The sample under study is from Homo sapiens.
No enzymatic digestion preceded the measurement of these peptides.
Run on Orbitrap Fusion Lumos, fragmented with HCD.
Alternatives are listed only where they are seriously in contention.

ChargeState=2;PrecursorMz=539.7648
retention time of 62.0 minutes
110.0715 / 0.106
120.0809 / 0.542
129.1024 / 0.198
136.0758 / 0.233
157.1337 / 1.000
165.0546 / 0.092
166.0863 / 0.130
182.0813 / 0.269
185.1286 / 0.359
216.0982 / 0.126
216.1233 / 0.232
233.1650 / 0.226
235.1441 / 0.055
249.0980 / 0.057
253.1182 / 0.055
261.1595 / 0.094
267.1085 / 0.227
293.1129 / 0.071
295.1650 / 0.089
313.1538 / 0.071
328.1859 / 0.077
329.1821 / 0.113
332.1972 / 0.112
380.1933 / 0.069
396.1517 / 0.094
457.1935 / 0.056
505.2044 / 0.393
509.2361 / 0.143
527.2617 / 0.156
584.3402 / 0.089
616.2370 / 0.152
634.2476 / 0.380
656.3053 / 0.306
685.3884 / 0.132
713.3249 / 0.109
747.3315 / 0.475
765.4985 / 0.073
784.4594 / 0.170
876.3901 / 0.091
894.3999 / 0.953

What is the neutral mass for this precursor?
1077.515 Da [(m/z − 1.00728) × 2].

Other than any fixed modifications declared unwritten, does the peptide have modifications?
No reportable modification.

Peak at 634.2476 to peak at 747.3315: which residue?
For a gap of 113.0839, the match is leucine or isoleucine (L/I), with residue mass 113.0841.

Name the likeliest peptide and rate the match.
ALFLEHEGY (confidence 0.99)

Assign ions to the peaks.
157.1337: a2 | 894.3999: y7 | 120.0809: F immonium | 747.3315: y6 | 505.2044: y4 | 634.2476: y5 | 185.1286: b2 | 182.0813: y1 | 136.0758: Y immonium | 267.1085: EH internal | 233.1650: LF-CO internal | 527.2617: FLEH internal | 616.2370: y5-H2O | 509.2361: LEHE internal | 332.1972: b3 | 110.0715: H immonium | 261.1595: LF internal | 396.1517: EHE internal | 876.3901: y7-H2O | 380.1933: LEH internal | 249.0980: EH-H2O internal

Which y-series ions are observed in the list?
y1, y4, y5, y6 and y7.

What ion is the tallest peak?
m/z 157.1337 is a2: the first 2 residues (AL), charge 1+, minus CO.